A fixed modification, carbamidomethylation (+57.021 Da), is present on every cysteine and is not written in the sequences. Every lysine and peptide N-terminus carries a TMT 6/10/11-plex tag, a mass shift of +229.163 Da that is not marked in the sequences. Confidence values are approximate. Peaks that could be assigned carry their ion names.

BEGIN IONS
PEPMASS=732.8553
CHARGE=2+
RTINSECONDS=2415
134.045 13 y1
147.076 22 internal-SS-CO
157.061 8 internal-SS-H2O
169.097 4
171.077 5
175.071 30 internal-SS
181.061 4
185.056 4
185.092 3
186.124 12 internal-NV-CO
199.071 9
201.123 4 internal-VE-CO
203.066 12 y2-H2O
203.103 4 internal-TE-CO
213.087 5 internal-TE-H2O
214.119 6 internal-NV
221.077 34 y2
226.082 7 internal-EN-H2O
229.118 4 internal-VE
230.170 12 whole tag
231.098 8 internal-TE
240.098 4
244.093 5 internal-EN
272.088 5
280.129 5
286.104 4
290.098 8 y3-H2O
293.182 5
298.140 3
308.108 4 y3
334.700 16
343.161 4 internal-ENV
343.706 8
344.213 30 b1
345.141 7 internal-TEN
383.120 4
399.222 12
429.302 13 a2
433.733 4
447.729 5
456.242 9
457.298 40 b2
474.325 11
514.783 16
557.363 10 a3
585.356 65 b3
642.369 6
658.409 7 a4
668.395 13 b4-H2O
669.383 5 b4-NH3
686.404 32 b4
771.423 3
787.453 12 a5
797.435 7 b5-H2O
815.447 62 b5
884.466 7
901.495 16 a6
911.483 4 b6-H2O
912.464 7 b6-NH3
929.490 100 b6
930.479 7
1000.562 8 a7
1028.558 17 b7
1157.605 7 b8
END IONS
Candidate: NLQTENVESSD
Certainty: very strong
Chemical formula: C56[13C]4H98N15[15N]O26; Calculated mass: 1463.6943 Da; Error: +1.2 ppm; Matched intensity: 80%; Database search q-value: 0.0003; Protein's organism: Drosophila melanogaster; Observed mass: 1463.696 Da; Cleavage: one end was not made by the enzyme

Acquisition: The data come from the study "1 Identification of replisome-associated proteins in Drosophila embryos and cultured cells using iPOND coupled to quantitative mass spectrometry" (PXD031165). Taxon: Drosophila melanogaster. For digestion, trypsin was used. Fragment ions were generated by HCD.